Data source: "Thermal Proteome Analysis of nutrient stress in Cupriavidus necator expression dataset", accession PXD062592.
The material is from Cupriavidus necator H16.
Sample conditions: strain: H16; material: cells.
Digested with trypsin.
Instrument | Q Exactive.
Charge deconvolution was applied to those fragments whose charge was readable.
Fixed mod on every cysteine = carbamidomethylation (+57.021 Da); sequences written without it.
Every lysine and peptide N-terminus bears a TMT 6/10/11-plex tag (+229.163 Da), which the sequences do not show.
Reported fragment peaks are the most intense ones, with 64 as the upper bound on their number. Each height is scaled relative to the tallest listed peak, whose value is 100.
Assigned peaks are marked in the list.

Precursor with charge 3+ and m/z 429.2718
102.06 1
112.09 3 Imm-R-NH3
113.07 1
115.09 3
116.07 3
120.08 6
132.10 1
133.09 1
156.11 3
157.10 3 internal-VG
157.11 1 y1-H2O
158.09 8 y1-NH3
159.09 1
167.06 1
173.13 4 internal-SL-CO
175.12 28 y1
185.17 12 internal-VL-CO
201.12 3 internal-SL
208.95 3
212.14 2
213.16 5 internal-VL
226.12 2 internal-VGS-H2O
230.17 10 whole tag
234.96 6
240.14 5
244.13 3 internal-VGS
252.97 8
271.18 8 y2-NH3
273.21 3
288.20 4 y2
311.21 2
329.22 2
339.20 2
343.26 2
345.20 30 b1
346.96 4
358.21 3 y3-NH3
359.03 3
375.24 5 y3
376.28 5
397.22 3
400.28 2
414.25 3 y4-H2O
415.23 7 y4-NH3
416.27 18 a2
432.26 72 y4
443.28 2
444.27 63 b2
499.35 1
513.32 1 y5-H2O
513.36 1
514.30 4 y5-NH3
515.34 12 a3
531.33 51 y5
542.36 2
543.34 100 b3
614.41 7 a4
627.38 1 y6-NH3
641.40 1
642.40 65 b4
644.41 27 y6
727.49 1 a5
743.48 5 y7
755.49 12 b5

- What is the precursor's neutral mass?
  By the relation M = (m/z − 1.00728) × 3, M is 1284.794 Da.

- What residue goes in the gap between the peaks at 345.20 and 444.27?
  Spacing 99.07 -> valine (V), residue mass 99.07.

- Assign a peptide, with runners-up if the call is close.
    DVVVLVGSLR (prob. 0.99)